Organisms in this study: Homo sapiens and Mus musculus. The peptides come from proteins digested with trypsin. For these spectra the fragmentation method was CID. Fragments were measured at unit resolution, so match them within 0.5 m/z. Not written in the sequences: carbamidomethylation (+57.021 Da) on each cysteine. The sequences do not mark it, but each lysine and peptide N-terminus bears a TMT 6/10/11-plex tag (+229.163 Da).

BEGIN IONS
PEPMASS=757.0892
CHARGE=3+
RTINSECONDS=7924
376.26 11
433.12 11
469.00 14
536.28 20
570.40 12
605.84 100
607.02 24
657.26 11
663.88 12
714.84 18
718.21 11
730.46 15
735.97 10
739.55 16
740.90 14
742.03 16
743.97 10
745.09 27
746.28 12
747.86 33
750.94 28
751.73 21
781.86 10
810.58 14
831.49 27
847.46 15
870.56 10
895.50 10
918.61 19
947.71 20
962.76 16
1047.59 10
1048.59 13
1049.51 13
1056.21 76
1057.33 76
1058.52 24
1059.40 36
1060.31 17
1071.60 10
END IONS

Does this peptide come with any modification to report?
No, none to report.

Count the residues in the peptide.
The peptide has 13 residues.

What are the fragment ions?
605.84 (y6 2+), 1059.40 (b7), 831.49 (b5 or y10-H2O 2+), 947.71 (b12 2+), 1060.31 (b7 iso1), 847.46 (y3), 570.40 (y5 2+), 718.21 (b4), 376.26 (y1)

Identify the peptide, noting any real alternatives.
DMNQILDAYENKK (near certain, 99%)

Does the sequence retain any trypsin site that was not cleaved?
The chain stayed uncut after K12, which makes 1.